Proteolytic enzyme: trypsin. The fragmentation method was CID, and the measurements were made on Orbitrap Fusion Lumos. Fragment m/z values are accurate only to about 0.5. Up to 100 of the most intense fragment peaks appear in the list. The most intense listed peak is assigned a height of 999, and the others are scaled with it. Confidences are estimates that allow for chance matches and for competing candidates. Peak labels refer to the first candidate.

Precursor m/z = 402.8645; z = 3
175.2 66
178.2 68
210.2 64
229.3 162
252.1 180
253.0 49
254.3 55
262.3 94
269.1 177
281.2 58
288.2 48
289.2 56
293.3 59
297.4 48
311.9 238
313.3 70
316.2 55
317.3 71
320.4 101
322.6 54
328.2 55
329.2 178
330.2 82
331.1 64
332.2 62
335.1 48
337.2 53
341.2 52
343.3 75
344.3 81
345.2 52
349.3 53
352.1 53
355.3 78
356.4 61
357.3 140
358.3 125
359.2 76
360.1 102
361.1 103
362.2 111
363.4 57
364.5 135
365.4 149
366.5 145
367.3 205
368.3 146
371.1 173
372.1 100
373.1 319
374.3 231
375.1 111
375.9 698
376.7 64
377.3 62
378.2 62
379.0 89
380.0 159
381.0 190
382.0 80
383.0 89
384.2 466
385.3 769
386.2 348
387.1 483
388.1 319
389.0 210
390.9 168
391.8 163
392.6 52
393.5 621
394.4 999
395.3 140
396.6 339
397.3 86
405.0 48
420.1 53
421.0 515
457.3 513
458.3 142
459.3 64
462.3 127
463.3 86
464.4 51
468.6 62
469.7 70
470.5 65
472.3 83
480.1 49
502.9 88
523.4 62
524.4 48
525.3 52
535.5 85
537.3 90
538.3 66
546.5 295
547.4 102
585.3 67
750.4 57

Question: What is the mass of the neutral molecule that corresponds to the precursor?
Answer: With 1.00728 as the proton mass, (m/z − 1.00728) × 3 = 1205.572 Da.

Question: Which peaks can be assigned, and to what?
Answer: 175.2 -> y1; 289.2 -> y2; 546.5 -> y5; 750.4 -> y7; 375.9 -> y7++; 229.3 -> b2; 457.3 -> b4; 458.3 -> b4 iso1

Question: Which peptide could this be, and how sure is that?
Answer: LDIDFGAEGNR
Match confidence: 0.90

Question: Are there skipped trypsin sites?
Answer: There are none.